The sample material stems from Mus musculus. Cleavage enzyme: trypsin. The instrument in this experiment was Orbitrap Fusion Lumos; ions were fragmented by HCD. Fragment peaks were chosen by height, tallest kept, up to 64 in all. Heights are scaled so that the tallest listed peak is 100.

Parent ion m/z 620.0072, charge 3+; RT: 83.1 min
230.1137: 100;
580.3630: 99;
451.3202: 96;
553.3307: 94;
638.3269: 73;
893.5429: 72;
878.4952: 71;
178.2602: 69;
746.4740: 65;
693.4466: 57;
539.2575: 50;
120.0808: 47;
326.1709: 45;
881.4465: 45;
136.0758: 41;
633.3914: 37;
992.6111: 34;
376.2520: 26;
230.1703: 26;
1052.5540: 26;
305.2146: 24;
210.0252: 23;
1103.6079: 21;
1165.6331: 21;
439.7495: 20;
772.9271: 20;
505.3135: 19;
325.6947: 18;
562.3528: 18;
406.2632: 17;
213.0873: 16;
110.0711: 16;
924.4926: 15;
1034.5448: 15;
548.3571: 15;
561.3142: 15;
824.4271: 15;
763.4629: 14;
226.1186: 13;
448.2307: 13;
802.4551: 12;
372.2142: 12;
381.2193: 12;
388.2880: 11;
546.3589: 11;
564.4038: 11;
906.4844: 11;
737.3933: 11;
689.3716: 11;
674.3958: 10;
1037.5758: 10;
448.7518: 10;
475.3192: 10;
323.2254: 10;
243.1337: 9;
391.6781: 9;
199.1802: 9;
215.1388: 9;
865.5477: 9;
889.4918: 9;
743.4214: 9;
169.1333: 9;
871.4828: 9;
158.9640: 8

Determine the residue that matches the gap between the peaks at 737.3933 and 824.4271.
The spacing comes out at 87.0338. That corresponds to serine (S), residue mass 87.0320.

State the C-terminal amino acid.
It is arginine (R).

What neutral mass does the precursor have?
Neutral mass: 1857.000 Da; formula: (m/z − 1.00728) × 3.

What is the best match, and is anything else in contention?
{"[+304.2071]-TFPLDVGSVVGYSGR": "99%"}

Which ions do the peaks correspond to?
539.2575 = y5, 638.3269 = y6, 737.3933 = y7, 824.4271 = y8, 881.4465 = y9, 406.2632 = b1, 553.3307 = b2, 763.4629 = b4, 878.4952 = b5, 1103.6079 = b8-18, 326.1709 = int(PLD), 120.0808 = immonium F, 136.0758 = immonium Y, 305.2146 = cleaved tag

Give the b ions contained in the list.
b1, b2, b4 and b5.

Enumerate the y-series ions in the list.
y5, y6, y7, y8 and y9.